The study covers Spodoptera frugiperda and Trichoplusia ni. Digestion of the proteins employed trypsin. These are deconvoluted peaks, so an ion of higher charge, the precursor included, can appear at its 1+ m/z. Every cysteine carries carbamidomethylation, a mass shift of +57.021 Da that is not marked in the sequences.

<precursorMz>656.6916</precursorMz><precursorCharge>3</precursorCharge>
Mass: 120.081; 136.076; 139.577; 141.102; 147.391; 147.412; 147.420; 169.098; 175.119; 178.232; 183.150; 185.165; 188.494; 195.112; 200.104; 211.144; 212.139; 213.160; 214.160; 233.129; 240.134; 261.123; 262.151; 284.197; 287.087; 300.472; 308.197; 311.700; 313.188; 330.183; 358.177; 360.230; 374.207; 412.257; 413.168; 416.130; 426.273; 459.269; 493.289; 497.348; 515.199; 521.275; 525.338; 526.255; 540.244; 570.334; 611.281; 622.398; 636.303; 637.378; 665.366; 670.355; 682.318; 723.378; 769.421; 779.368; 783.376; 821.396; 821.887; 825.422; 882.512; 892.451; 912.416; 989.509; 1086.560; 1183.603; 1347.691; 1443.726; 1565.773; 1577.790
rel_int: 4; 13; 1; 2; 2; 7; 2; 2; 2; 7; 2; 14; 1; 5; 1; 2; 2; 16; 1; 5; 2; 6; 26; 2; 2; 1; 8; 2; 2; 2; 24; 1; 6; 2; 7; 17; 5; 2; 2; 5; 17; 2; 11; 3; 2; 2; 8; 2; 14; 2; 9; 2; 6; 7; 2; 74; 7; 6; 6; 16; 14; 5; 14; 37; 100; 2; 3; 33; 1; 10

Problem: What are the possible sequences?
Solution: LVAAGLPPYPPLPAAYDSR
Conf.: 0.99

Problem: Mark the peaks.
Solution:
m/z 136.076: immonium Y
m/z 141.102: internal PA-CO
m/z 169.098: internal PA
m/z 175.119: y1
m/z 183.150: internal LP-CO
m/z 185.165: a2
m/z 195.112: internal PP
m/z 200.104: internal AAG
m/z 211.144: internal LP
m/z 213.160: b2
m/z 233.129: internal PY-CO
m/z 240.134: internal PAA
m/z 261.123: internal PY
m/z 262.151: y2
m/z 284.197: b3
m/z 308.197: internal LPP
m/z 313.188: internal AAGL
m/z 358.177: internal PPY
m/z 412.257: b5
m/z 497.348: a6
m/z 525.338: b6
m/z 540.244: y4
m/z 611.281: y5
m/z 622.398: b7
m/z 665.366: internal PPYPPL
m/z 682.318: y6
m/z 779.368: y7
m/z 882.512: b9
m/z 892.451: y8
m/z 989.509: y9
m/z 1086.560: y10
m/z 1443.726: y13

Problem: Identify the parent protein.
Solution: Probable splicing factor, arginine/serine-rich 7 (LOC113503821, A0A7E5WLV7, Trichoplusia ni), residues 146 to 164.